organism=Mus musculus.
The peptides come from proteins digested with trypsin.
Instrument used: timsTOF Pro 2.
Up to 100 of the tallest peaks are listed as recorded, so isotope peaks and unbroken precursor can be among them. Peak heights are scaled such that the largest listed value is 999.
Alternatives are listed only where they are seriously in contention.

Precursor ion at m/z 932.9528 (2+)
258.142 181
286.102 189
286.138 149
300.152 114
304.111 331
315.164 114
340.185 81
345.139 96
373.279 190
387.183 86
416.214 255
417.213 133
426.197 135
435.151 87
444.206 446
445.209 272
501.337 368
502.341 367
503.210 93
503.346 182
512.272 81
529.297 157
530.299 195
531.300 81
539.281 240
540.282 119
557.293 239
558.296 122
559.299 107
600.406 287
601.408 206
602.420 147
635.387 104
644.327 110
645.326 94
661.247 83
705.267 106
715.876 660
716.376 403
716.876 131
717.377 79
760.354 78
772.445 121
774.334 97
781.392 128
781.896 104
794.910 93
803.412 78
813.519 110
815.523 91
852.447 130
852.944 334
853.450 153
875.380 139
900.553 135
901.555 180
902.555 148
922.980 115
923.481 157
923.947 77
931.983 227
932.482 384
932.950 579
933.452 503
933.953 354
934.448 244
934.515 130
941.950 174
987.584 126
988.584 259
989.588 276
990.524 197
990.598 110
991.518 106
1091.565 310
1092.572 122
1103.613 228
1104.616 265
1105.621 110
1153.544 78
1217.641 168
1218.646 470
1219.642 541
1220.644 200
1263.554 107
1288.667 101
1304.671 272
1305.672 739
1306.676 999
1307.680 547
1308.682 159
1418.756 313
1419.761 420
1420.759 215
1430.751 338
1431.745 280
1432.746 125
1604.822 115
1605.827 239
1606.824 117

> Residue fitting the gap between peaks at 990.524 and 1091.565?
Gap of 101.041 observed, consistent with residue mass 101.048 for threonine (T).

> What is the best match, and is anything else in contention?
#1 SSEMPELTSMHTLFVR [confident, 99%]

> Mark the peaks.
* 635.39 = y5
* 772.45 = y6
* 990.52 = y8
* 1091.57 = y9
* 1430.75 = y12
* 715.88 = y12++
* 781.39 = y13++
* 304.11 = b3
* 435.15 = b4
* 661.25 = b6
* 774.33 = b7
* 875.38 = b8
* 286.10 = b3-H2O
* 923.95 = precursor-H2O++
* 932.95 = precursor++
* 716.38 = y12++ isotope
* 716.88 = y12++ 2nd isotope
* 717.38 = y12++ 3rd isotope
* 781.90 = y13++ isotope
* 933.45 = precursor++ isotope
* 933.95 = precursor++ 2nd isotope
* 934.45 = precursor++ 3rd isotope
* 1092.57 = y9 isotope
* 1431.75 = y12 isotope
* 1432.75 = y12 2nd isotope